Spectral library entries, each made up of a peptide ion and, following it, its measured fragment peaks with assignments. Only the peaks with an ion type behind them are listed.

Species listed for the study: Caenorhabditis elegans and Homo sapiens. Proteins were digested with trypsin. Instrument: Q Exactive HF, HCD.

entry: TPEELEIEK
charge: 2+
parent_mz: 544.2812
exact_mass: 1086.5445
msms:
  84.05: 2627  # Imm-E-H2O
  84.08: 3813  # Imm-K-NH3
  86.10: 10000  # Imm-L/I
  102.06: 3440  # Imm-E
  129.10: 5537  # y1-H2O+
  130.09: 3865  # y1-NH3+
  147.11: 5898  # y1+
  171.11: 3333  # a2+
  199.11: 4031  # b2+
  258.14: 2230  # y2-H2O+
  276.16: 1488  # y2+
  328.15: 712  # b3+
  354.17: 768  # EEL-H2O internal
  356.15: 1393  # PEE internal
  372.18: 1346  # EEL internal
  389.24: 1572  # y3+
  484.75: 681  # y8-H2O++
  493.76: 6377  # y8++
  518.28: 776  # y4+
  631.37: 1165  # y5+
  760.41: 1832  # y6+
  889.45: 2952  # y7+
Probability: 99%

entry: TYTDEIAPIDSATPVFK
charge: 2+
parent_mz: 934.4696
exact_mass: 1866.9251
msms:
  129.10: 3293  # y1-H2O+
  130.09: 1539  # y1-NH3+
  136.08: 4180  # Imm-Y
  141.10: 1898  # AP-CO internal
  147.11: 3455  # y1+
  159.08: 1041  # SA internal
  169.10: 4260  # AP internal
  173.09: 954  # AT internal
  197.13: 2191  # PV internal
  215.14: 1709  # EI-CO internal
  217.08: 2152  # TD internal
  237.12: 7485  # a2+
  243.13: 1070  # EI internal
  245.08: 1727  # DE internal
  265.12: 3796  # b2+
  294.18: 3125  # y2+
  326.17: 1934  # PID internal
  328.11: 963  # TDE-H2O internal
  346.13: 3779  # TDE internal
  358.16: 1718  # DEI internal
  397.21: 1667  # APID internal
  413.20: 976  # PIDS internal
  459.21: 1281  # TDEI internal
  463.18: 1427  # b4-H2O+
  481.19: 1659  # b4+
  484.24: 1016  # PIDSA internal
  490.30: 10000  # y4+
  509.19: 956  # YTDE internal
  585.29: 1467  # PIDSAT internal
  591.35: 1533  # y5+
  592.23: 1564  # b5-H2O+
  610.24: 1454  # b5+
  749.42: 1946  # y7+
  864.44: 1379  # y8+
  1056.57: 958  # y10-H2O+
  1074.58: 9282  # y10+
  1145.62: 6157  # y11+
  1258.70: 1677  # y12+
Probability: 99%

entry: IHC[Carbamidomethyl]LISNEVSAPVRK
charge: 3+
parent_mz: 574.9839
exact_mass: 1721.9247
msms:
  129.10: 7309  # y1-H2O+
  130.09: 5773  # y1-NH3+
  147.11: 8879  # y1+
  250.17: 1131  # y4++
  251.15: 3215  # b2+
  310.18: 2413  # b5-H2O++
  411.18: 2701  # b3+
  484.24: 1049  # b8++
  499.34: 3687  # y4+
  524.27: 2372  # b4+
  570.37: 1618  # y5+
  637.35: 2340  # b5+
  657.41: 10000  # y6+
  756.48: 1846  # y7+
  838.43: 1060  # b7+
  967.47: 2115  # b8+
Probability: 99%